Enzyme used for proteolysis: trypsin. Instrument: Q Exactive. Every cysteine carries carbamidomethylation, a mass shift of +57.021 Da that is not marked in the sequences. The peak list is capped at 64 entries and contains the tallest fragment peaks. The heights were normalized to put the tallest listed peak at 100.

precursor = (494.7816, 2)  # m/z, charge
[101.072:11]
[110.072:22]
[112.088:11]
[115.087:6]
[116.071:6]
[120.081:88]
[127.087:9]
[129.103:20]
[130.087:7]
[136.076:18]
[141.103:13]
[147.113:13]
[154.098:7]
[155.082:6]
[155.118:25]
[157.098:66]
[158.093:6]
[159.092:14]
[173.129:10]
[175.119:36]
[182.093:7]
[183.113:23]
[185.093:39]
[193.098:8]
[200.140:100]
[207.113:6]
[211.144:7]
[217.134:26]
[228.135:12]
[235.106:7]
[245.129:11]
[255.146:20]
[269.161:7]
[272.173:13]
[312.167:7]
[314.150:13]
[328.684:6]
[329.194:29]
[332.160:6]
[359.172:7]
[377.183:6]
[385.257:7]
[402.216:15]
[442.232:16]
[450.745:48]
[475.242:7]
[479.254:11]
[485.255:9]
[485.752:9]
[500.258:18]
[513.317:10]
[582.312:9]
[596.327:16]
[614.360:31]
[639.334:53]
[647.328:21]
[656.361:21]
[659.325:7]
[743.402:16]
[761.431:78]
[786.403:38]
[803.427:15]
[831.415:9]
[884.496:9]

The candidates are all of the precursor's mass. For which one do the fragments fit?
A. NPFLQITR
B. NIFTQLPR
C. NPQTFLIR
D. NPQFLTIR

Chosen: B (NIFTQLPR).

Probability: 99%
Fragment annotation:
175.12 → y1 +R
272.17 → y2 +P
385.26 → y3 +L
513.32 → y4 +Q
614.36 → y5 +T
761.43 → y6 +F
228.14 → b2 +NI
158.09 → y1-NH3
255.15 → y2-NH3
200.14 → a2
359.17 → int(FTQ-H2O)
377.18 → int(FTQ)
101.07 → Imm-Q
112.09 → Imm-R-NH3
120.08 → Imm-F